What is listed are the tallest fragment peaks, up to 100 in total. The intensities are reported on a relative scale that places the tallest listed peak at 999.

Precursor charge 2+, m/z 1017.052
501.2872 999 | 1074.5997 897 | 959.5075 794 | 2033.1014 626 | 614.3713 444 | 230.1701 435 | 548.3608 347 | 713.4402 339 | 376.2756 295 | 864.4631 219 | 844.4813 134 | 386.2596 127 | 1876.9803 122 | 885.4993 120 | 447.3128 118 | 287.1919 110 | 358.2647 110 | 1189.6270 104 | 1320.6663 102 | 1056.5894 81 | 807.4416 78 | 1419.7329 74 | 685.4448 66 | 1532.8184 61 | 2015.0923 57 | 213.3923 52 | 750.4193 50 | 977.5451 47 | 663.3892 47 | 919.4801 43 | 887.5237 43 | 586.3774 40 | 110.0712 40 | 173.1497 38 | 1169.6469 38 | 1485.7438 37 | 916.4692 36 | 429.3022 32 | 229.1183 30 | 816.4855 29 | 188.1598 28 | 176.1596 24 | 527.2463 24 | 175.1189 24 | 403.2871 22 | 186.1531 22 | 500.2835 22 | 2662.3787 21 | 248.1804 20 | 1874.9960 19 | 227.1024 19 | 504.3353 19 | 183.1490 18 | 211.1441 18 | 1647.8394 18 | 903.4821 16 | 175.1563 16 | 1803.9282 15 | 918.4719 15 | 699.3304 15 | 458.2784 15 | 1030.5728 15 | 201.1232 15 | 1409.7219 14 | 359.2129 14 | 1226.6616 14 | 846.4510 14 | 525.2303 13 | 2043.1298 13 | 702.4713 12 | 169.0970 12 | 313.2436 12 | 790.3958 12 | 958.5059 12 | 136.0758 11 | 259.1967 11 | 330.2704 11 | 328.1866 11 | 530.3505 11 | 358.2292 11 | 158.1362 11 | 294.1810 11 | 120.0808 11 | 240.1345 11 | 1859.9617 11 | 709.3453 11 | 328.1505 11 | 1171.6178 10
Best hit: (tmt)-GVDIVMDPLGGSDTAK(tmt)
Confidence: almost certain
PTMs: a TMT 6/10/11-plex tag on the N-terminus and a TMT 6/10/11-plex tag on K16; Chemical formula: C82[13C]8H151N19[15N]2O29S; Theoretical neutral mass: 2032.0916 Da; Matched intensity: 86%; Bonds covered: 15 of 15; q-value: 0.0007; Protein: Synaptic vesicle membrane protein VAT-1 homolog (VAT1, Q99536); Position in protein: 256-271; Protein's organism: Homo sapiens; Residues whose order the peaks leave open: none
Identified fragments: internal PL-28 at 183.15; internal DI-28 at 201.12; internal PL at 211.14; internal DI at 229.12; intact tag at 230.17; a1 at 259.20; b1 at 287.19; internal VDI at 328.19; a2 at 358.26; y1 at 376.28; b2 at 386.26; y2-18 at 429.30; y2 at 447.31; b3 at 501.29; internal PLGGSD at 527.25; y3-18 at 530.35; y3 at 548.36; a4 at 586.38; b4 at 614.37; y4 at 663.39; a5 at 685.44; b5 at 713.44; y5 at 750.42; y6 at 807.44; a6 at 816.49; b6 at 844.48; y7-18 at 846.45; y7 at 864.46; b7 at 959.51; y8 at 977.55; y9-18 at 1056.59; y9 at 1074.60; b9 at 1169.65; y10-18 at 1171.62; y10 at 1189.63; b10 at 1226.66; y11 at 1320.67; y12 at 1419.73; b13 at 1485.74; y13 at 1532.82; y14 at 1647.84; parent at 2033.10

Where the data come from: Sample: Homo sapiens. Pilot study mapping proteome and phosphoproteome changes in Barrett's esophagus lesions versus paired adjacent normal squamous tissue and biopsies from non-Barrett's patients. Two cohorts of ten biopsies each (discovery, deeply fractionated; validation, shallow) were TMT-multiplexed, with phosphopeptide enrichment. The sample: material: esophageal biopsy; multiplexed: Barrett's esophagus, paired adjacent normal and non-Barrett's control biopsies. Digestion protease: trypsin. Data acquired on Q Exactive HF-X. Fragment peaks have been charge-reduced to 1+ wherever their charge could be determined.